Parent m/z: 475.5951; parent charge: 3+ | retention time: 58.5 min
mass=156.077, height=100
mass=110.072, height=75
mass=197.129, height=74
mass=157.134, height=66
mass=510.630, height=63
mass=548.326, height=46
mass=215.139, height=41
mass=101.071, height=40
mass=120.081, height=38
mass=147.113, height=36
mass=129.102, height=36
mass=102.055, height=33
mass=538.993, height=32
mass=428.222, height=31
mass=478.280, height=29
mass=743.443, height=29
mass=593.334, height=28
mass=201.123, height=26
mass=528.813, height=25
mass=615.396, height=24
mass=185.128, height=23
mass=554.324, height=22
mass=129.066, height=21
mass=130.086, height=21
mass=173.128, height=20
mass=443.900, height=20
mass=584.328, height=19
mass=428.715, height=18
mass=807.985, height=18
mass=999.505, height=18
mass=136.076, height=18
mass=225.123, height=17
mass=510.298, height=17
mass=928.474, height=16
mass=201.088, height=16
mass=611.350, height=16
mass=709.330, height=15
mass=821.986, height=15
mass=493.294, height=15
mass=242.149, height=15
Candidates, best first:
1. ALQLAGQLQSMHK 85%
Molecular formula: C61H105N19O18S; Matched intensity: 28%; Backbone bonds with an ion: 4 of 12; Protein match: Dystonin (Dst, Q91ZU6); Protein positions: 5539-5551; Measured neutral mass: 1423.763 Da; Termini: one end was not made by the enzyme
Explained peaks: y_1 147.11, y_8 928.47, y_9 999.51, b_2 185.13, y_1-18 129.10, y_1-17 130.09, a_2 157.13, internal LAG 242.15, imm Q 101.07, imm H 110.07

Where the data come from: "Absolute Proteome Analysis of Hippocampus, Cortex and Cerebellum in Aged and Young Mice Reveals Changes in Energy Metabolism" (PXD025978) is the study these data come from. The sample originates from Mus musculus. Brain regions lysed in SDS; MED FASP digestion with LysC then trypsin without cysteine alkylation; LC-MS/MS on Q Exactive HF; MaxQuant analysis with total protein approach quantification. Recorded for this sample: strain: C57BL/10J; extract: SDS lysate, MED FASP LysC and trypsin digest. The sample was digested using trypsin. Which instrument and fragmentation? Q Exactive HF and HCD.